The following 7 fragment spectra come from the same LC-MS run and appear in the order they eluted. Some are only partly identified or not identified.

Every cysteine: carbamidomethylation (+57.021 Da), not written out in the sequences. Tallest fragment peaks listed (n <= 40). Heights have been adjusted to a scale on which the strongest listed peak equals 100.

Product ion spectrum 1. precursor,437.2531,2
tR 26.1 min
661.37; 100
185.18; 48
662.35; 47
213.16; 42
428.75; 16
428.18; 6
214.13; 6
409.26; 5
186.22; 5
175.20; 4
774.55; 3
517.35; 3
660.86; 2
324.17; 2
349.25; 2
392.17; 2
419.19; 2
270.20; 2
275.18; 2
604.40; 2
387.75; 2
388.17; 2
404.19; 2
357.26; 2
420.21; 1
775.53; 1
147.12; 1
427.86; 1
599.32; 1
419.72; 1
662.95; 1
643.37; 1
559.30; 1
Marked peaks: 147.12 [y1 +K], 275.18 [y2 +Q], 404.19 [y3 +E], 517.35 [y4 +I], 661.37 [y6 +GS], 774.55 [y7 +I], 213.16 [b2 +VI], 270.20 [b3 +G], 357.26 [b4 +S], 599.32 [b6 +IE], 185.18 [a2], 428.18 [precursor-H2O^2+], 662.35 [y6 M+1], 775.53 [y7 M+1]
Best candidate: VIGSIEQK
How sure: 99%

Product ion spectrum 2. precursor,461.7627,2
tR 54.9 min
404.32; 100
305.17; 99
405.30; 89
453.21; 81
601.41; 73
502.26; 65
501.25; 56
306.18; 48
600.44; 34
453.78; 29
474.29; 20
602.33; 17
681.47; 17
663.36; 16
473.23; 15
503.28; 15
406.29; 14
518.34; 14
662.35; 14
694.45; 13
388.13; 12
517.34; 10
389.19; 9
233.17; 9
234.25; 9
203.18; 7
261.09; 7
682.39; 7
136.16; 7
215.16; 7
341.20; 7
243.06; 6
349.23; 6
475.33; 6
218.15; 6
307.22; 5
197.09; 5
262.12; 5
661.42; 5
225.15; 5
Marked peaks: 218.15 [y2 +AK], 305.17 [y3 +S], 404.32 [y4 +V], 517.34 [y5 +I], 243.06 [b2 +EL], 662.35 [y6-H2O], 663.36 [y6-NH3], 225.15 [b2-H2O], 388.13 [b3-H2O], 501.25 [b4-H2O], 600.44 [b5-H2O], 215.16 [a2], 453.21 [precursor-H2O^2+], 136.16 [imm. Y]
Best candidate: ELYIVSAK
How sure: 99%

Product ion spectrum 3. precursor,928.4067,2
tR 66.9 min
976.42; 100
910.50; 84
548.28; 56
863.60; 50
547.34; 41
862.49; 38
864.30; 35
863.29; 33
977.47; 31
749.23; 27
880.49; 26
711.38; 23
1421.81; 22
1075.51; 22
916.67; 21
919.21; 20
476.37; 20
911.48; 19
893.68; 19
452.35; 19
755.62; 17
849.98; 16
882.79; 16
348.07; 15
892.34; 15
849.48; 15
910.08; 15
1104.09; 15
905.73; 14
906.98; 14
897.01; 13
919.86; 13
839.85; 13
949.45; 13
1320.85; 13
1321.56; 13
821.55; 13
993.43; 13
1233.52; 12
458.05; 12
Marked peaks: 749.23 [y6], 863.60 [y7 +N], 976.42 [y8 +I], 1075.51 [y9 +V], 1233.52 [y11 +GT], 1320.85 [y12 +S], 1421.81 [y13 +T], 711.38 [y13^2+], 849.48 [y15^2+ +M(+15.99)E], 880.49 [b9], 993.43 [b10 +I], 862.49 [b9-H2O], 919.21 [precursor-H2O^2+], 977.47 [y8 M+1]
Best candidate: ASM(+15.99)ETSGTVINCEDGLR
How sure: 99%

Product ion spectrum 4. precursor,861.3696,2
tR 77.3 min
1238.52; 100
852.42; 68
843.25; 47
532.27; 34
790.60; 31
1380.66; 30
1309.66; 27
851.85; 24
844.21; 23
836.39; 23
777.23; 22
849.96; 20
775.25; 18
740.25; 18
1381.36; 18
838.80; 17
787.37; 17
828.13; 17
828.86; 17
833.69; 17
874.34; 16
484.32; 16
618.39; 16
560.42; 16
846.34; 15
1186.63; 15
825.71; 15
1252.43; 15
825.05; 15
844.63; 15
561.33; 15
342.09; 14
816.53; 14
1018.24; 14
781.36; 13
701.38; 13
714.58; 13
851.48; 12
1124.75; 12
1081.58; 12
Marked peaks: 787.37 [y7], 874.34 [y8 +S], 1238.52 [y11 +GCF], 1309.66 [y12 +A], 1380.66 [y13 +A], 342.09 [b3 +NQV], 484.32 [b5 +AA], 701.38 [b7 +GC], 852.42 [precursor-H2O^2+]
Best candidate: NQVAAGCFSGTM(+15.99)MGFK
How sure: 50%
Other candidates: NQVAAGCFSGTMM(+15.99)GFK (prob. 40%)

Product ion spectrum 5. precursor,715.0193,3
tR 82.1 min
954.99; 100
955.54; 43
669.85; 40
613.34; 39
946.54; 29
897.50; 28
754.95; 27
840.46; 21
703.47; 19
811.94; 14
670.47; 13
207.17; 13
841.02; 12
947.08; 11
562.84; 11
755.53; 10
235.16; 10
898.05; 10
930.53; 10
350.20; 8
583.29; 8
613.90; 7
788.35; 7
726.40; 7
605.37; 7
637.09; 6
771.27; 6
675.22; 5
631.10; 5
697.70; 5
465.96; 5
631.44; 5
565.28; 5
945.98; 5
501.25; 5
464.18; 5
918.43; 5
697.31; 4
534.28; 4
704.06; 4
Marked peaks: 605.37 [y5], 930.53 [y8 +PVE], 465.96 [y8^2+], 534.28 [y9^2+ +H], 562.84 [y10^2+ +G], 613.34 [y11^2+ +T], 669.85 [y12^2+ +I], 726.40 [y13^2+ +I], 754.95 [y14^2+ +G], 811.94 [y15^2+ +N], 840.46 [y16^2+ +G], 897.50 [y17^2+ +N], 954.99 [y18^2+ +D], 637.09 [y18^3+], 235.16 [b2 +SF], 350.20 [b3 +D], 464.18 [b4 +N], 918.43 [b9], 945.98 [y18-H2O^2+], 675.22 [b7-NH3], 788.35 [b8-NH3], 501.25 [b10-H2O^2+], 207.17 [a2]
Best candidate: SFDNGNGIITGHPVEPLYGR
How sure: 99%

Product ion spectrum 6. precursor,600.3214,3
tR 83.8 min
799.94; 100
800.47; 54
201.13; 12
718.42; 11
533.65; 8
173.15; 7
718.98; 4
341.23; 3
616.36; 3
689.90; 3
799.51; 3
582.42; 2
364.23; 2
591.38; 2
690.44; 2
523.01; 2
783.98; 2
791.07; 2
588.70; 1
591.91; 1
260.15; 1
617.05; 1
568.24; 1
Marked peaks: 616.36 [y12^2+], 689.90 [y13^2+ +F], 799.94 [y15^2+ +YG], 533.65 [y15^3+], 201.13 [b2 +TV], 364.23 [b3 +Y], 568.24 [b5 +GF], 173.15 [a2], 718.42 [y14^2+ or y7-H2O]
Best candidate: TVYGFTAPLLTTSDGKK
How sure: 90%

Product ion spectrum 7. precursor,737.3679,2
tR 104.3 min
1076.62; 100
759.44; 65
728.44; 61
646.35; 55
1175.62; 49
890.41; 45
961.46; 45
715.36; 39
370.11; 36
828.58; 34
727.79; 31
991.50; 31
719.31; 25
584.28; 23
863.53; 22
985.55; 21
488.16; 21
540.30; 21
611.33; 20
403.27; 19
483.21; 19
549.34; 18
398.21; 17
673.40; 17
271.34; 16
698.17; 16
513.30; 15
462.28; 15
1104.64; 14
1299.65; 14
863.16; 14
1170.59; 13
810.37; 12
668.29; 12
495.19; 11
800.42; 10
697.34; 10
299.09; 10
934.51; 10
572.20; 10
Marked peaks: 403.27 [y3 +VER], 646.35 [y5 +NE], 759.44 [y6 +L], 890.41 [y7 +M], 961.46 [y8 +A], 1076.62 [y9 +D], 1175.62 [y10 +V], 299.09 [b4], 398.21 [b5 +V], 513.30 [b6 +D], 584.28 [b7 +A], 715.36 [b8 +M], 828.58 [b9 +L], 1170.59 [b12 +NEV], 1299.65 [b13 +E], 495.19 [b6-H2O], 697.34 [b8-H2O], 810.37 [b9-H2O], 800.42 [a9], 728.44 [precursor-H2O^2+]
Best candidate: GLGAVDAMLNEVER
How sure: 99%

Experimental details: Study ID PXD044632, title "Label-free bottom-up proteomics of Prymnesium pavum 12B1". The sample derives from Prymnesium parvum. Experimental condition: strain: 12B1; material: lyophilized cell pellet; extract: tryptic peptides (urea/SDS lysate). Proteins were proteolysed with trypsin. Spectra were recorded on Orbitrap Fusion using CID fragmentation. Fragments were measured at unit resolution, so match them within 0.5 m/z.